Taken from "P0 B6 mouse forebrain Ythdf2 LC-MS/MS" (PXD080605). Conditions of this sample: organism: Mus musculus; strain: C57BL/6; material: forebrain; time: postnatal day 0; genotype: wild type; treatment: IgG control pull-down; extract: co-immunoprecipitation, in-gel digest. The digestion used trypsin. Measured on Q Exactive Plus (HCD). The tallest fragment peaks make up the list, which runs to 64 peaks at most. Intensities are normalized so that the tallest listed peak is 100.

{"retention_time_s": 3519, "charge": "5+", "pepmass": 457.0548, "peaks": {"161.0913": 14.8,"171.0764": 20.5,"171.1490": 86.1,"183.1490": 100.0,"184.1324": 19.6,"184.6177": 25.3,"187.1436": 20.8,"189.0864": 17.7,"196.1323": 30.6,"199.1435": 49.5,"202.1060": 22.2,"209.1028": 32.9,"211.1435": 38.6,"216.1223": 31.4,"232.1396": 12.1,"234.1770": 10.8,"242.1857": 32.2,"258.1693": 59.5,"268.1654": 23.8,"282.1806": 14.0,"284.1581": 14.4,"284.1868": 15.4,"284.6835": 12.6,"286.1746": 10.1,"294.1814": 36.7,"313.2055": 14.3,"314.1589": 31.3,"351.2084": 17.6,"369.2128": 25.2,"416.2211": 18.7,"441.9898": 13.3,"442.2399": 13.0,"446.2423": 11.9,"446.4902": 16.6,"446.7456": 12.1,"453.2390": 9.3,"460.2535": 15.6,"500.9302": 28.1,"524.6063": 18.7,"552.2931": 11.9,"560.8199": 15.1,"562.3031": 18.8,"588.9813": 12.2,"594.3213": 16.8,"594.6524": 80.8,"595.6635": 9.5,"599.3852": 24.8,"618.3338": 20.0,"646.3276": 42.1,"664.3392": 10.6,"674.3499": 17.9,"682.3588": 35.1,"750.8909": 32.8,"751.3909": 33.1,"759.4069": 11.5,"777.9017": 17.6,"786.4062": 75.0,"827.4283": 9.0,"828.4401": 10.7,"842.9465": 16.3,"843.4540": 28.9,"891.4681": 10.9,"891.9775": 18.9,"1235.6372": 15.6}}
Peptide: VVSTLPIAHQDWLRGKE[Carbamidomethyl]FK (tentative); else VVSTLPIAHQDWLRGK[Carbamidomethyl]EFK (speculative); else VVSTLPIAHQD[Carbamidomethyl]WLRGKEFK (speculative)
The peaks do not settle the modification site.
Observed mass: 2280.238 Da
Interpreted peaks under the best match: 294.1814 [y2+ +FK]; 560.8199 [y8++]; 1235.6372 [y9+ +D]; 618.3338 [y9++]; 682.3588 [y10++ +Q]; 750.8909 [y11++ +H]; 500.9302 [y11+++]; 786.4062 [y12++ +A]; 524.6063 [y12+++]; 842.9465 [y13++ +I]; 562.3031 [y13+++]; 891.4681 [y14++ +P]; 594.6524 [y14+++]; 199.1435 [b2+ +VV]; 286.1746 [b3+ +S]; 674.3499 [b12++]; 552.2931 [y8-NH3++]; 777.9017 [y12-NH3++]; 268.1654 [b3-H2O+]; 369.2128 [b4-H2O+]; 828.4401 [b15-H2O++]; 171.1490 [a2+]; 161.0913 [int ST-CO]; 171.0764 [int ST-H2O]; 183.1490 [int LP-CO]; 189.0864 [int ST]; 209.1028 [int AH]; 211.1435 [int LP]; 282.1806 [int PIA]; 751.3909 [y11++ isotope]; 843.4540 [y13++ isotope]; 891.9775 [y14++ isotope]